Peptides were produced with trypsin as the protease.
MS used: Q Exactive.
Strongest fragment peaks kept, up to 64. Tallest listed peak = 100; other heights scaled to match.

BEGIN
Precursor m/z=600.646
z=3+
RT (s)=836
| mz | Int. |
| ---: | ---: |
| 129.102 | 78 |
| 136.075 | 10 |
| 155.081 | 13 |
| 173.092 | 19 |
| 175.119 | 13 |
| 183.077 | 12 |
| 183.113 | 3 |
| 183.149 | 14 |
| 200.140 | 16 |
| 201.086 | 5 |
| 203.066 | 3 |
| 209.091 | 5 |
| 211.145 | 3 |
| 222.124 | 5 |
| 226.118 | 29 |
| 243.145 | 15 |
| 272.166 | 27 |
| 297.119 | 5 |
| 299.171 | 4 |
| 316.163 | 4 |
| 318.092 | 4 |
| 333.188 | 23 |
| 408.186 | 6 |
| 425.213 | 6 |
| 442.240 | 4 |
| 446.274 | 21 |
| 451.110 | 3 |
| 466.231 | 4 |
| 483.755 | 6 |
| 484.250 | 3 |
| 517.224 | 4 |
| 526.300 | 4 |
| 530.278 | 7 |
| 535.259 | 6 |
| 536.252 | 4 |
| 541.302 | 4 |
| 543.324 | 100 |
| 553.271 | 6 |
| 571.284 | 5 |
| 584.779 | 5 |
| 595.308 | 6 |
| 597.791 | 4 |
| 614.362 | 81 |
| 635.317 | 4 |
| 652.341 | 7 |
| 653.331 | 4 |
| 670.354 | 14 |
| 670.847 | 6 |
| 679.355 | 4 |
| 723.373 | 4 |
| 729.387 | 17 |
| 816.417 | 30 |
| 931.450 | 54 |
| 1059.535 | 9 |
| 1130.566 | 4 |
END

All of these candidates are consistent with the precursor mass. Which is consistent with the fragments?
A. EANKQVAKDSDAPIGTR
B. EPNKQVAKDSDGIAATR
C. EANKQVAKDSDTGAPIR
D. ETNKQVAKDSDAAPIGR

Answer: A (EANKQVAKDSDAPIGTR).

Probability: 0.99
Peak identities: {"173.092": "a2", "175.119": "y1", "183.077": "b2-H2O", "183.149": "internal-PI-CO", "200.140": "internal-AK", "201.086": "b2", "203.066": "internal-DS", "211.145": "internal-PI", "243.145": "internal-NK", "272.166": "y5^2+", "297.119": "b3-H2O", "299.171": "y6-NH3^2+", "316.163": "y3-NH3", "318.092": "internal-DSD", "333.188": "y3", "425.213": "b4-H2O", "442.240": "internal-ANKQ", "446.274": "y4", "466.231": "y9^2+", "483.755": "b9-H2O^2+", "484.250": "b9-NH3^2+", "526.300": "y5-NH3", "530.278": "y10^2+", "543.324": "y5", "553.271": "b5-H2O", "571.284": "b5", "584.779": "b11-H2O^2+", "614.362": "y6", "652.341": "b6-H2O", "653.331": "b6-NH3", "670.354": "b6", "670.847": "y13-NH3^2+", "679.355": "y13^2+", "723.373": "b7-H2O", "729.387": "y7", "816.417": "y8", "931.450": "y9", "1059.535": "y10", "1130.566": "y11"}